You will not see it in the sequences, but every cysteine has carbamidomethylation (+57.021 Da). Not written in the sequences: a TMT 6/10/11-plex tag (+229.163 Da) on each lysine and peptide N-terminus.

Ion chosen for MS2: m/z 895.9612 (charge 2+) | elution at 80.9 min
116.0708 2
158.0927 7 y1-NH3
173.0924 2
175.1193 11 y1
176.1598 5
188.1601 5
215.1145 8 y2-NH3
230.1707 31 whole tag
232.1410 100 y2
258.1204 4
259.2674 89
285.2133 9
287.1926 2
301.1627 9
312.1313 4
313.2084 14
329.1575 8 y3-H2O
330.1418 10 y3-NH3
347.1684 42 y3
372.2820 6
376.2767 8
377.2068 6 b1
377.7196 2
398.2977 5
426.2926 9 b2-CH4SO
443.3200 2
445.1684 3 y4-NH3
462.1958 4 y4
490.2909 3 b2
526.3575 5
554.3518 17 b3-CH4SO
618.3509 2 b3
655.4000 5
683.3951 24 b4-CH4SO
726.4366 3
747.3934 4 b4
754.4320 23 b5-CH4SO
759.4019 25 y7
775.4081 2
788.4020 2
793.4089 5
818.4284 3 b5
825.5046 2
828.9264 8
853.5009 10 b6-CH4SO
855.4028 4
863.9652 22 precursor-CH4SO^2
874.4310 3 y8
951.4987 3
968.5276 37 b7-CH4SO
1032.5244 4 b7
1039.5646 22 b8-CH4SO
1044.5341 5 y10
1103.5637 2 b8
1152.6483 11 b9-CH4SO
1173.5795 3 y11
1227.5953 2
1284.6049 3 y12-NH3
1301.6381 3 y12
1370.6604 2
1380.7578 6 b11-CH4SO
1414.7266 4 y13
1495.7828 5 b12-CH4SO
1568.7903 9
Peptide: M[+15.9949]LQEAVDALIDN[+0.9840]GR - 99%
Modified residues: oxidation on M1 and deamidation on N12; Theoretical neutral mass: 1789.9083 Da; Matched intensity: 68%; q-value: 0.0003; Species: Bacillus subtilis

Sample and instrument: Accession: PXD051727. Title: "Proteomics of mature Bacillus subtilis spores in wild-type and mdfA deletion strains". Source species: Bacillus subtilis PY79. The sample was digested using trypsin. Instrument for these spectra: Orbitrap Fusion.